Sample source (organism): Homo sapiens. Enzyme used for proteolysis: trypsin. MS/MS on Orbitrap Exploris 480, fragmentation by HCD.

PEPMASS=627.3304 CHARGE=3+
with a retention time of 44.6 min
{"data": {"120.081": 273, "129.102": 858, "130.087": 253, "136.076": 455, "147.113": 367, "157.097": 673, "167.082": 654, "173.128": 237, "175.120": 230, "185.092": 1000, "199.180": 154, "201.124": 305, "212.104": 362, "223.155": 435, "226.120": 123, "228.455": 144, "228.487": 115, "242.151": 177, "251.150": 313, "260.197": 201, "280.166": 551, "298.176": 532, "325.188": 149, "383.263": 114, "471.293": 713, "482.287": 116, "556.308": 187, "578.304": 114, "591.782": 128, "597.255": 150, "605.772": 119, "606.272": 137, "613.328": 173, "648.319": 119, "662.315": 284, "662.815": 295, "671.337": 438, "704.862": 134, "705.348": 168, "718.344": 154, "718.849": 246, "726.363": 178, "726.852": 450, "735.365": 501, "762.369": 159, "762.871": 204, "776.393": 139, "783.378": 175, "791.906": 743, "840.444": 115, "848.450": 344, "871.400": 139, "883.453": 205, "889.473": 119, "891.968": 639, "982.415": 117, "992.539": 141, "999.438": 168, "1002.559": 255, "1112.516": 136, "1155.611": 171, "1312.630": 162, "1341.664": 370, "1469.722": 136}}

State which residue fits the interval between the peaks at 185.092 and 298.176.
The distance between the peaks is 113.084, which fits the residue mass of leucine or isoleucine (L/I), 113.084.

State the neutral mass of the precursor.
The value is 1878.969 Da, the product of (m/z − 1.00728) and 3.

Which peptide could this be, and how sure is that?
PSLLQGEYNNRHPNIK 99%

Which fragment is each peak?
147.113 = y1; 260.197 = y2; 471.293 = y4; 992.539 = y8; 1155.611 = y9; 578.304 = y9^2; 1341.664 = y11; 671.337 = y11^2; 1469.722 = y12; 735.365 = y12^2; 791.906 = y13^2; 848.450 = y14^2; 891.968 = y15^2; 185.092 = b2; 298.176 = b3; 705.348 = b12^2; 129.102 = y1-18; 130.087 = y1-17; 726.363 = y12-18^2; 726.852 = y12-17^2; 883.453 = y15-17^2; 167.082 = b2-18; 280.166 = b3-18; 157.097 = a2; 173.128 = int. SL-28; 201.124 = int. SL; 212.104 = int. PN; 242.151 = int. LQ; 325.188 = int. PNI; 136.076 = Imm-Y